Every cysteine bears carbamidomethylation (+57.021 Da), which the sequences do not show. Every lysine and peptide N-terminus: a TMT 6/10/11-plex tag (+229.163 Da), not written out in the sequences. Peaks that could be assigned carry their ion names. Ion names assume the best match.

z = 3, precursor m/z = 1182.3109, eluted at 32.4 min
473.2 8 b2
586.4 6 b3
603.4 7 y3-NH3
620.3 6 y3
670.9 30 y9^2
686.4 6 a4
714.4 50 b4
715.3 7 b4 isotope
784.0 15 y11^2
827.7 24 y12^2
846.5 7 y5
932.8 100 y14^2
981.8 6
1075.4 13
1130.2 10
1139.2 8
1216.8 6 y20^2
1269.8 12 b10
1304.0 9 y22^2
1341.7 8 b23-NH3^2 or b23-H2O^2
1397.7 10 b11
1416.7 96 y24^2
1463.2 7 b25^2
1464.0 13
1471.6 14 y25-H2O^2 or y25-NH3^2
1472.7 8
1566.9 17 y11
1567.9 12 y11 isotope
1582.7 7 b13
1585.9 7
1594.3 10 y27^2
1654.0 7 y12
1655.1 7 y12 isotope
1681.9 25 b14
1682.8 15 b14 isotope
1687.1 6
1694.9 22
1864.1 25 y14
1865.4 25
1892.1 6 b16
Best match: ENLQPQSSGVQGQVPISPEPLQRPEMLK
ID confidence: secure, 99%
Molecular formula: C149[13C]8H260N40[15N]2O48S | Share of listed intensity explained: 83% | Backbone bonds with an ion: 15 of 27 | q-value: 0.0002 | Species: Homo sapiens | Measured neutral mass: 3543.911 Da

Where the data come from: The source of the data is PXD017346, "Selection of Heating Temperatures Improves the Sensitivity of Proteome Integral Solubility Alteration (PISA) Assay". Taxon: Homo sapiens. The study evaluates how the choice of heating temperatures affects the sensitivity of the proteome integral solubility alteration (PISA) thermal shift assay. Human cell line lysate was treated with a ligand (here 10 mM NAD) or control, heated at selected temperatures (52 and 54 °C), and the soluble fractions were compared by TMT-based quantitative proteomics. Experimental condition: material: cell line lysate. Digestion enzyme: trypsin. Tandem mass spectra were obtained on Orbitrap Fusion by means of CID fragmentation. The fragment scans are low resolution (about ±0.5 m/z).